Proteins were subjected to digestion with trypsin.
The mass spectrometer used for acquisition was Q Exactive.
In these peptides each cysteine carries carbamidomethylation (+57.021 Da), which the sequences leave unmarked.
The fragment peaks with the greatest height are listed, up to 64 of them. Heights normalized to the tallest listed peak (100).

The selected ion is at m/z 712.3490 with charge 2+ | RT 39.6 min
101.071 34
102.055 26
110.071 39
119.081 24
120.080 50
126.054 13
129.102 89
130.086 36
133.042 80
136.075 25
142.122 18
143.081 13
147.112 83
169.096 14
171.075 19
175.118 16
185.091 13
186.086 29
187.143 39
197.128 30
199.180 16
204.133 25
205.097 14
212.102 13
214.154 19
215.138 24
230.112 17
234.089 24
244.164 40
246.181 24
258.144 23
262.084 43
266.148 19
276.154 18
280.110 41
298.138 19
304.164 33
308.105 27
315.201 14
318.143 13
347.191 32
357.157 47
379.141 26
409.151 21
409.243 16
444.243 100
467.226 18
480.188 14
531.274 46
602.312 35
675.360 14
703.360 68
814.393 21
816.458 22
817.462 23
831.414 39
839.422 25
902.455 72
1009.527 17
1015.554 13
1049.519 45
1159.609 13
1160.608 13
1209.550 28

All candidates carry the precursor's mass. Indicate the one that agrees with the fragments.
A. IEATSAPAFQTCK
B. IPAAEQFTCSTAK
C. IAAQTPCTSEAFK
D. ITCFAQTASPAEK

Choice D, ITCFAQTASPAEK. How many b and y ions does each candidate match? 1 for A, 2 for B, 1 for C and 12 for D.

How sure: firm
Ions assigned: 101.071 -> imm(Q); 102.055 -> imm(E); 120.080 -> imm(F); 129.102 -> y1-H2O; 130.086 -> y1-NH3; 133.042 -> imm(C(cam)); 147.112 -> y1; 169.096 -> PA internal; 185.091 -> SP internal; 187.143 -> a2; 197.128 -> b2-H2O; 212.102 -> QT-H2O internal; 215.138 -> b2; 230.112 -> QT internal; 234.089 -> TC-CO internal; 258.144 -> y2-H2O; 262.084 -> TC internal; 276.154 -> y2; 280.110 -> CF-CO internal; 298.138 -> PAE internal; 308.105 -> CF internal; 347.191 -> y3; 357.157 -> b3-H2O; 379.141 -> CFA internal; 409.151 -> TCF internal; 444.243 -> y4; 480.188 -> TCFA internal; 531.274 -> y5; 602.312 -> y6; 703.360 -> y7; 814.393 -> y8-NH3; 831.414 -> y8; 902.455 -> y9; 1049.519 -> y10; 1209.550 -> y11